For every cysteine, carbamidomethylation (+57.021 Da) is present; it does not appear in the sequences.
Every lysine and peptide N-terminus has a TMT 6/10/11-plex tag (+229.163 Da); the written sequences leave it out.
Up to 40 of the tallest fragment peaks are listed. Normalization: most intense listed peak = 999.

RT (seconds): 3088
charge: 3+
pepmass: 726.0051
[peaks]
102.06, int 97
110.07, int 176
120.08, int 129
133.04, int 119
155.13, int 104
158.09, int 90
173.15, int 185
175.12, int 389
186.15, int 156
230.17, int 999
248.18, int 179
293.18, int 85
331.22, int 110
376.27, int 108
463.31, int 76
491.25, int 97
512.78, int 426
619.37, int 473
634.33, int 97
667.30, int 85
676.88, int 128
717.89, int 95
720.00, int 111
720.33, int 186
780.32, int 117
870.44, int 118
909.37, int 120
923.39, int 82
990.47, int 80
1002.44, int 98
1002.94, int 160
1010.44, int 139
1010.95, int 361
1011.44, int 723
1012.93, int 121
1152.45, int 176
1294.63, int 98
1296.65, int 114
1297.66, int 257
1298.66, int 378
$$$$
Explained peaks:
  175.12 y_1 +R
  667.30 y_5
  512.78 y_6^2 +K
  634.33 y_8^2 +QD
  923.39 y_12^2
  331.22 b_1 +T
  491.25 b_2 +C
  780.32 b_4 +CE
  909.37 b_5 +E
  1152.45 b_7 +QD
  158.09 y_1-17
  720.00 parent-18^3
  720.33 parent-17^3
  102.06 E immonium
  120.08 F immonium
  133.04 C(cam) immonium
  230.17 whole tag
Proposed peptide: TCCEEQDKANCFR - 99%
Modified residues: only the fixed ones
Elemental formula: C82[13C]8H144N24[15N]2O30S3
Monoisotopic mass: 2174.9913 Da
Error: +1.0 ppm
Bonds covered: 7 of 12
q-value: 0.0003
Protein: Afamin (AFM, A0A8I3NCZ8)
Measured neutral mass: 2174.993 Da
Order taken from the database: C3-E4, Q6-D7, A9-F12

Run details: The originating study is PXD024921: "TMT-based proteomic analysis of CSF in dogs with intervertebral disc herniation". Sample from Canis lupus familiaris. Experimental condition: material: cerebrospinal fluid; multiplexed groups: intervertebral disc herniation and healthy control, with pooled internal standard. The peptides come from proteins digested with trypsin. Spectra from Q Exactive Plus.